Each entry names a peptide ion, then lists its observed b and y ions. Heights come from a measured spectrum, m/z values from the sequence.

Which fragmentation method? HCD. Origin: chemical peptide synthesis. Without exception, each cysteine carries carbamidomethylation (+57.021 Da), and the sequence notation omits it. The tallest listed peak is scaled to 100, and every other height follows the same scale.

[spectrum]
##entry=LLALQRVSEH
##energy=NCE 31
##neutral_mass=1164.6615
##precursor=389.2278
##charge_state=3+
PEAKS
156.077: 91 (y1+)
227.175: 13 (b2+)
285.119: 5 (y2+)
298.213: 2 (b3+)
372.151: 8 (y3+)
378.193: 9 (y6++)
434.735: 30 (y7++)
470.254: 100 (y8++)
526.796: 31 (y9++)
755.379: 18 (y6+)
868.464: 10 (y7+)
939.501: 5 (y8+)

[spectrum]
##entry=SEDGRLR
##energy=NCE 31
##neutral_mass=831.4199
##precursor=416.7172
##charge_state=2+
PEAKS
175.119: 39 (y1+)
217.082: 21 (b2+)
251.166: 100 (y4++)
288.203: 16 (y2+)
308.680: 33 (y5++)
373.201: 7 (y6++)
545.231: 11 (b5+)
616.353: 3 (y5+)

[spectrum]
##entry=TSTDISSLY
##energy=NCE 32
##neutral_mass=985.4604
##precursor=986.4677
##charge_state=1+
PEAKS
182.081: 4 (y1+)
189.087: 39 (b2+)
290.135: 3 (b3+)
295.165: 7 (y2+)
405.162: 100 (b4+)
518.246: 20 (b5+)
605.278: 6 (b6+)
692.310: 5 (b7+)
805.394: 2 (b8+)

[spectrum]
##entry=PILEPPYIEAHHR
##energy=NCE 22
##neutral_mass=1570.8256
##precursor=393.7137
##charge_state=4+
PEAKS
175.119: 6 (y1+)
211.144: 12 (b2+)
225.122: 2 (y3++)
260.641: 6 (y4++)
312.178: 9 (y2+)
324.228: 16 (b3+)
325.162: 9 (y5++)
341.510: 13 (y8+++)
373.861: 26 (y9+++)
381.704: 55 (y6++)
449.237: 7 (y3+)
453.271: 60 (b4+)
463.236: 80 (y7++)
511.762: 100 (y8++)
520.274: 15 (y4+)
550.324: 37 (b5+)
560.288: 11 (y9++)
647.376: 1 (b6+)
649.316: 25 (y5+)
762.401: 13 (y6+)
810.440: 2 (b7+)
925.464: 4 (y7+)

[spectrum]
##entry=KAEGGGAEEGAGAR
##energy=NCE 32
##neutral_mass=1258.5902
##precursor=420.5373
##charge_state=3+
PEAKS
175.119: 26 (y1+)
286.145: 7 (b7++)
303.178: 58 (y3+)
329.182: 6 (b3+)
374.215: 25 (y4+)
431.236: 100 (y5+)
500.246: 30 (b6+)
560.279: 34 (y6+)
571.283: 43 (b7+)
689.321: 5 (y7+)
700.326: 30 (b8+)
829.369: 4 (b9+)

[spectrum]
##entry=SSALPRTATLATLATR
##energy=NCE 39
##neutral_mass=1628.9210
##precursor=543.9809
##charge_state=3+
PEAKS
175.071: 28 (b2+)
175.119: 52 (y1+)
230.648: 2 (y4++)
246.108: 30 (b3+)
276.167: 12 (y2+)
347.204: 52 (y3+)
359.193: 3 (b4+)
460.288: 39 (y4+)
561.336: 60 (y5+)
587.849: 4 (y11++)
632.373: 54 (y6+)
636.375: 100 (y12++)
692.917: 24 (y13++)
713.394: 2 (b7+)
728.436: 52 (y14++)
745.457: 12 (y7+)
771.952: 9 (y15++)
784.431: 5 (b8+)
846.504: 8 (y8+)
885.479: 18 (b9+)
917.541: 5 (y9+)
998.563: 7 (b10+)
1018.589: 10 (y10+)
1069.600: 4 (b11+)

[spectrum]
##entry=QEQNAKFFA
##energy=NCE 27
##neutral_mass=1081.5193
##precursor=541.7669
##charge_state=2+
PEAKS
237.123: 100 (y2+)
258.108: 43 (b2+)
350.175: 3 (b6++)
384.192: 20 (y3+)
386.167: 10 (b3+)
413.216: 11 (y7++)
423.709: 20 (b7++)
477.738: 1 (y8++)
497.243: 24 (b8++)
500.210: 5 (b4+)
512.287: 49 (y4+)
571.247: 13 (b5+)
583.324: 37 (y5+)
697.367: 44 (y6+)
699.342: 10 (b6+)
825.425: 37 (y7+)
846.410: 25 (b7+)
954.468: 11 (y8+)
993.479: 4 (b8+)

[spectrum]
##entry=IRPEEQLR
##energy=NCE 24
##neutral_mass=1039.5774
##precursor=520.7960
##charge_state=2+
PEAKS
175.119: 20 (y1+)
270.192: 51 (b2+)
386.203: 13 (y6++)
416.262: 13 (y3+)
496.288: 17 (b4+)
545.304: 16 (y4+)
625.330: 16 (b5+)
753.389: 5 (b6+)
771.400: 100 (y6+)
866.473: 25 (b7+)

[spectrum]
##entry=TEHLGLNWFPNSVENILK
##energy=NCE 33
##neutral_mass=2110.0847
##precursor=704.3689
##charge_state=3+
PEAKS
147.113: 8 (y1+)
244.166: 1 (y4++)
260.197: 7 (y2+)
368.156: 14 (b3+)
373.281: 2 (y3+)
383.198: 2 (b7++)
476.238: 8 (b8++)
481.241: 12 (b4+)
487.324: 9 (y4+)
507.285: 26 (y9++)
538.262: 5 (b5+)
580.819: 2 (y10++)
616.366: 12 (y5+)
651.346: 16 (b6+)
715.435: 6 (y6+)
748.370: 3 (b13++)
765.389: 44 (b7+)
802.467: 17 (y7+)
916.510: 20 (y8+)
951.468: 42 (b8+)
1013.563: 100 (y9+)
1098.537: 11 (b9+)
1160.631: 4 (y10+)